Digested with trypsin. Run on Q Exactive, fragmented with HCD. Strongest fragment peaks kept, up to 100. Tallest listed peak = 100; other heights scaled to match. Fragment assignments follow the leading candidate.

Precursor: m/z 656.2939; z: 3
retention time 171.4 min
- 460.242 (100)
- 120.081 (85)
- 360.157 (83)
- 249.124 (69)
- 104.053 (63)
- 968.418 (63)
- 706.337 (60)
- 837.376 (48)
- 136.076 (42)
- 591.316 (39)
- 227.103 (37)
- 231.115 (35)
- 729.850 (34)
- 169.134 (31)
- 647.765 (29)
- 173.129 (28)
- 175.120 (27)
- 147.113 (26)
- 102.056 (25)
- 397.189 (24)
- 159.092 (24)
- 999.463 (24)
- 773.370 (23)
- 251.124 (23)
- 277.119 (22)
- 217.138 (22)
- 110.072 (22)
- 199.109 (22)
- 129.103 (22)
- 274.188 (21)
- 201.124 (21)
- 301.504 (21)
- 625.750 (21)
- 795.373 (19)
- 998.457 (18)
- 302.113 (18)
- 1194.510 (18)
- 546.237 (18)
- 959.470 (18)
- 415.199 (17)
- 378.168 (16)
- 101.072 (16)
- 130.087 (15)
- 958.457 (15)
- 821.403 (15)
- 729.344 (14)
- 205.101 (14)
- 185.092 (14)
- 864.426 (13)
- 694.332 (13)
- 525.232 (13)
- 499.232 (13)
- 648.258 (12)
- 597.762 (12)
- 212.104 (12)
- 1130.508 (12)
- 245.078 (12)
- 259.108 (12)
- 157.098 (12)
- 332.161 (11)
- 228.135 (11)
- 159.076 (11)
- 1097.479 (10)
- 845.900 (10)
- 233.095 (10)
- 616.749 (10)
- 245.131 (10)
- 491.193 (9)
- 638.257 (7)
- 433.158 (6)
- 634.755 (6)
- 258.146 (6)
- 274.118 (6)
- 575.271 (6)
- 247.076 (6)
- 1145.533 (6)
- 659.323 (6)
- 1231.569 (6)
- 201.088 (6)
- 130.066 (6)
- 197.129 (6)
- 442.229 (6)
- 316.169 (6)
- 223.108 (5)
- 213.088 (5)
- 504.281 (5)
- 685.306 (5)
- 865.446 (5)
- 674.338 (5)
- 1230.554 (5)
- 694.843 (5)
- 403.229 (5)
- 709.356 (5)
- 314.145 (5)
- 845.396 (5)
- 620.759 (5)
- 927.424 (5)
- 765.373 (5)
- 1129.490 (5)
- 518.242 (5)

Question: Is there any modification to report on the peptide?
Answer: Nope.

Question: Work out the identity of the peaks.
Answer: y1 at 175.120, y2 at 274.188, y3 at 403.229, y4 at 504.281, y5 at 591.316, y6 at 706.337, y7 at 837.376, y8 at 968.418, y9 at 1097.479, y10 at 1194.510, y10++ at 597.762, b2 at 245.131, b3 at 360.157, b4 at 546.237, b5 at 659.323, b6 at 773.370, b8 at 999.463, b9 at 1130.508, y13-H2O++ at 795.373, a2 at 217.138, a3 at 332.161, a4 at 518.242, DWI internal at 415.199, MDW internal at 433.158, imm. E at 102.056, imm. M at 104.053, imm. W at 159.092

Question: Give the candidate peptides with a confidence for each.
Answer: LMDWINPEMMDSTEVR [near certain, 99%]

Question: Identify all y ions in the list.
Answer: y1, y2, y3, y4, y5, y6, y7, y8, y9 and y10.

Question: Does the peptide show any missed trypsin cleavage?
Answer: No.

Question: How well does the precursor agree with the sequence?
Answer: Computed m/z 656.2951, giving -1.8 ppm error.

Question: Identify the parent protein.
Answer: Leukocyte elastase inhibitor (RCJMB04_6n9, Q5ZLB6, Gallus gallus), residues 255 to 270; the same sequence is also encoded elsewhere (other genes: 1).